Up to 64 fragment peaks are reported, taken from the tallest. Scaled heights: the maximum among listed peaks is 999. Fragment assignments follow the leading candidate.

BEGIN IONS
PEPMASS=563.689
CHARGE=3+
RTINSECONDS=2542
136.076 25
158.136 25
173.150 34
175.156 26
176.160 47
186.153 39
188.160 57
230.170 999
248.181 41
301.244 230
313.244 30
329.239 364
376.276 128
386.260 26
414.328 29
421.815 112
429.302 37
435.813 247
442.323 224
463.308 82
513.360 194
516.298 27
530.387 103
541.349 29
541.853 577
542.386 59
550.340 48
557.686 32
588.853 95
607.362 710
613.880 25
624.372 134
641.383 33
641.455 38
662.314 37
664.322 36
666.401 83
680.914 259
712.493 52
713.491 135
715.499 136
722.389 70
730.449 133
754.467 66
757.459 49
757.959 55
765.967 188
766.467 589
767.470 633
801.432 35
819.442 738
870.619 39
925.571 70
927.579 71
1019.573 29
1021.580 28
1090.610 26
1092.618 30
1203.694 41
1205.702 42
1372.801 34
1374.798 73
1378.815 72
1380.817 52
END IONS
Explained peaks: 376.28 [y1] | 463.31 [y2] | 550.34 [y3] | 607.36 [y4] | 722.39 [y5] | 819.44 [y6] | 588.85 [y7++] | 624.37 [y8++] | 680.91 [y9++] | 329.24 [b1] | 442.32 [b2] | 513.36 [b3] | 870.62 [b4] | 435.81 [b4++] | 541.85 [b6++] | 613.88 [b8++] | 801.43 [y6-H2O] | 301.24 [a1] | 414.33 [a2] | 557.69 [prec-H2O+++] | 429.30 [internal AK[TMT6plex]] | 542.39 [internal LAK[TMT6plex]] | 641.38 [internal AK[TMT6plex]PD] | 230.17 [whole tag]
Sequences that fit:
- [TMT6plex]-VLAK[TMT6plex]PDGSSK[TMT6plex] - very high
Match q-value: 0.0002
Protein match: Ankyrin 2, isoform U (Ank2, M9MRX4)
Organism: Drosophila melanogaster
Stretches of unproven order: none

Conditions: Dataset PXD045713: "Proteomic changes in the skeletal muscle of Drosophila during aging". Derived from Drosophila melanogaster. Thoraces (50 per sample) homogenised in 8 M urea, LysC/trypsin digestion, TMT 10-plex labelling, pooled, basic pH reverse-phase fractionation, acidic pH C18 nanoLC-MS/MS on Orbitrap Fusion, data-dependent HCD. The sample: run type: fraction series; strain: w1118; material: thorax (skeletal muscle), male; mixed conditions: age 1 week and 8 weeks; fraction: 8. Protein cleavage by trypsin. Spectra were acquired by HCD fragmentation; the instrument was Orbitrap Fusion.